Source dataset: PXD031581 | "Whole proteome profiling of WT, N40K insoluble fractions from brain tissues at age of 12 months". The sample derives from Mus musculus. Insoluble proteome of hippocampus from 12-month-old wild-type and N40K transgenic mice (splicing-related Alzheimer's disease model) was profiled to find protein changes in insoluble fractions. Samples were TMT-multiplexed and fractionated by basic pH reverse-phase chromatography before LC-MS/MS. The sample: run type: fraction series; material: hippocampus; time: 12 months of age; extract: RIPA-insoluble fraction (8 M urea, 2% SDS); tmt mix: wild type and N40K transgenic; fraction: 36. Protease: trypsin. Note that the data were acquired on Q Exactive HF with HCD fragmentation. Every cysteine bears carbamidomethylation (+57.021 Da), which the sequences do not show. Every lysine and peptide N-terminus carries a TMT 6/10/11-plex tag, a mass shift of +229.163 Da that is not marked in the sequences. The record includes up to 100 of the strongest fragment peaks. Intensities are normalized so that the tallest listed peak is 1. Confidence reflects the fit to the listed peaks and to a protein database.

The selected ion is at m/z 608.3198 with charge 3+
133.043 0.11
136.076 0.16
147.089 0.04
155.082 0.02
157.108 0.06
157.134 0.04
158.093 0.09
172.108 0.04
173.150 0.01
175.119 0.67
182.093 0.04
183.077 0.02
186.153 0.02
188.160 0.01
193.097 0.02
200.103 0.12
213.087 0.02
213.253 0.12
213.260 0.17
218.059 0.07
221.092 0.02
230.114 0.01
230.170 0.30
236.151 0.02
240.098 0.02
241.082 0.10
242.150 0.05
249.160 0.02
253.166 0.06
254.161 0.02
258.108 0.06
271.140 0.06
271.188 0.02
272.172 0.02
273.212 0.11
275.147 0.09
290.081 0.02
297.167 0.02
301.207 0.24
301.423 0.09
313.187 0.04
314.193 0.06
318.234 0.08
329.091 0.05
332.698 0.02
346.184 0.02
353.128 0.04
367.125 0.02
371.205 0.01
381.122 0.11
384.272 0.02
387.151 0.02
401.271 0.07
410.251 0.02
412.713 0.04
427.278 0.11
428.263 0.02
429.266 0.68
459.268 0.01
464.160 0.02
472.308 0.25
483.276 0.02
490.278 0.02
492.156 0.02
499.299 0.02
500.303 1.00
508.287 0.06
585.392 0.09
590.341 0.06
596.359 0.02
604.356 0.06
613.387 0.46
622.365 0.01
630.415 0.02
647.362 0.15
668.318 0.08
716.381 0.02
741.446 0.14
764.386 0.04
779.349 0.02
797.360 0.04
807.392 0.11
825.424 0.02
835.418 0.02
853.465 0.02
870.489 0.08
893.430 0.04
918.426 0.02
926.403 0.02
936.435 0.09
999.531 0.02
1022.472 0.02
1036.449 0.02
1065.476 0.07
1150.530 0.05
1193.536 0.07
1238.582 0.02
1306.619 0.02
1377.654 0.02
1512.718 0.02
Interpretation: AQALQEECGYLRR
Probability correct: 0.99
Modified residues: only the fixed ones
Formula: C74[13C]4H128N23[15N]O24S
Calculated mass: 1821.9359 Da
Mass error: +0.9 ppm
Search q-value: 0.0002
Source protein: Neurofilament heavy polypeptide (Nefh, P19246)
Position in protein: 218-230
Organism: Mus musculus
Observed mass: 1821.938 Da
Order not fixed by the main ion series: G9-R12
Peak annotations: 175.119 (y1 +R), 332.698 (y5(2+)), 412.713 (y6(2+) +C), 301.207 (b1 +A), 429.266 (b2 +Q), 500.303 (b3 +A), 613.387 (b4 +L), 741.446 (b5 +Q), 870.489 (b6 +E), 999.531 (b7 +E), 157.108 (y1-H2O), 158.093 (y1-NH3), 314.193 (y2-NH3), 427.278 (y3-NH3), 590.341 (y4-NH3), 647.362 (y5-NH3), 807.392 (y6-NH3), 936.435 (y7-NH3), 1065.476 (y8-NH3), 1193.536 (y9-NH3), 1306.619 (y10-NH3), 1377.654 (y11-NH3), 483.276 (b3-NH3), 596.359 (b4-NH3), 853.465 (b6-NH3), 273.212 (a1), 401.271 (a2), 472.308 (a3), 585.392 (a4), 172.108 (int QA-CO), 193.097 (int GY-CO), 200.103 (int QA), 218.059 (int CG), 221.092 (int GY), 230.114 (int QE-CO), 240.098 (int QE-H2O), 242.150 (int LQ), 258.108 (int QE), 290.081 (int EC), 313.187 (int QAL), 381.122 (int CGY), 387.151 (int QEE), 490.278 (int GYLR), 133.043 (imm(C(cam))), 136.076 (imm(Y)), 230.170 (whole tag)